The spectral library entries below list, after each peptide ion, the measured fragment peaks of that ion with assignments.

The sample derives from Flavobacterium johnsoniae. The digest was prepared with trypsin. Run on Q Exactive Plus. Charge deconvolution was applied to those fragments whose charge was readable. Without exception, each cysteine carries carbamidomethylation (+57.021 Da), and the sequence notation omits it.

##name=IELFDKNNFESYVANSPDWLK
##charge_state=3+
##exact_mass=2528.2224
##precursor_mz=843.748
m/z,abundance,Ion
2579.478,8,
2295.642,7,
1319.626,7,b11-H2O
1279.631,19,y11
1029.530,14,y9
974.497,10,b8
930.464,100,y8
859.431,42,y7
745.384,16,y6
728.367,6,y6-NH3
658.359,35,y5
618.810,6,
589.252,6,
446.280,10,y3
356.215,6,b3
284.138,8,
260.198,10,y2
243.134,46,b2
235.145,7,
220.075,5,
215.139,15,a2
211.143,7,
204.875,5,
193.417,5,
183.149,9,
Confidence in the match: 99%

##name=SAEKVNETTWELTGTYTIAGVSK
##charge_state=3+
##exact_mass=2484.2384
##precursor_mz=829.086
m/z,abundance,Ion
1639.735,28,
1339.706,10,y13
1275.595,30,b11
1210.663,29,y12
1152.576,17,
1146.549,19,b10
1134.569,18,
1129.507,9,b10-NH3
1128.533,16,b10-H2O
1116.559,11,
1097.584,72,y11
1079.569,16,y11-H2O
1013.487,13,
996.537,100,y10
978.521,15,y10-H2O
964.511,8,
960.462,47,b9
943.449,7,b9-NH3
942.458,20,b9-H2O
939.519,26,y9
859.409,17,b8
838.467,24,y8
819.856,8,
811.361,7,
758.370,12,b7
737.386,7,
675.405,22,y7
629.317,11,b6
574.356,17,y6
559.778,8,
515.284,13,b5
471.732,8,b9-H2O^2+
461.272,37,y5
390.235,28,y4
316.129,16,internal WE
292.116,9,
242.114,8,
234.145,24,y2
215.139,7,internal LT
205.082,9,
Confidence in the match: 99%

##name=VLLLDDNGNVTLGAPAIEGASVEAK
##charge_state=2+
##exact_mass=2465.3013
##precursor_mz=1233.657
m/z,abundance,Ion
2443.016,2,
2033.048,5,
2028.999,4,
2011.023,3,
1684.909,5,
1683.880,5,y18
1512.825,11,y16
1413.759,69,y15
1312.704,29,y14
1199.630,77,y13
1142.606,13,y12
1136.589,3,b11-H2O
1119.572,3,
1093.571,2,
1071.566,100,y11
1053.553,14,b10
1036.531,5,b10-NH3
1020.500,2,
954.491,8,b9
937.477,3,b9-NH3
924.462,3,
903.477,8,y9
854.428,3,
790.396,20,y8
711.294,3,
661.353,20,y7
586.330,4,
539.282,5,internal PAIEGA
533.294,12,y5
500.211,3,
446.258,3,y4
426.200,2,
347.191,5,y3
326.243,10,b3
281.222,2,
227.175,3,internal LL
218.150,6,y2
213.160,13,b2
185.165,4,a2
169.097,2,internal AP
Confidence in the match: 99%